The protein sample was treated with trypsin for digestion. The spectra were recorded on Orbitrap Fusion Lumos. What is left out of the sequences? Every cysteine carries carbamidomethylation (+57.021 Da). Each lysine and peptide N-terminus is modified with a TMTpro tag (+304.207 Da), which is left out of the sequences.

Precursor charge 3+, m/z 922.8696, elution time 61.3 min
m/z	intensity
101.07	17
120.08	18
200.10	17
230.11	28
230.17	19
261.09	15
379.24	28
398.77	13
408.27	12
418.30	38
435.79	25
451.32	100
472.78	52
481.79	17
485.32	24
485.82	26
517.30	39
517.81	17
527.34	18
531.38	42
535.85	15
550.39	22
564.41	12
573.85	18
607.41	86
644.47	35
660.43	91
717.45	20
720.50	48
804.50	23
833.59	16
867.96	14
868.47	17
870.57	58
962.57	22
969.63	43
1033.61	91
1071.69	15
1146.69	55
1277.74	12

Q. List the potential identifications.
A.
  ILLCTGAIMEEQAAQLLGVK: 99%

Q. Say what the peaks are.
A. [(451.32, "y1+ +K"), (550.39, "y2+ +V"), (607.41, "y3+ +G"), (720.50, "y4+ +L"), (833.59, "y5+ +L"), (418.30, "b1+ +I"), (531.38, "b2+ +L"), (644.47, "b3+ +L"), (804.50, "b4+ +C"), (962.57, "b6+ +TG"), (1033.61, "b7+ +A"), (1146.69, "b8+ +I"), (1277.74, "b9+ +M"), (200.10, "internal-QA"), (230.11, "internal-TGA"), (261.09, "internal-ME"), (101.07, "imm Q")]

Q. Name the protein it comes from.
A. EEF1A lysine methyltransferase 1 (Eef1akmt1, Q9CY45), residues 165 to 184.

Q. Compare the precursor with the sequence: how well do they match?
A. m/z (calc) = 922.8633; error = +6.8 ppm.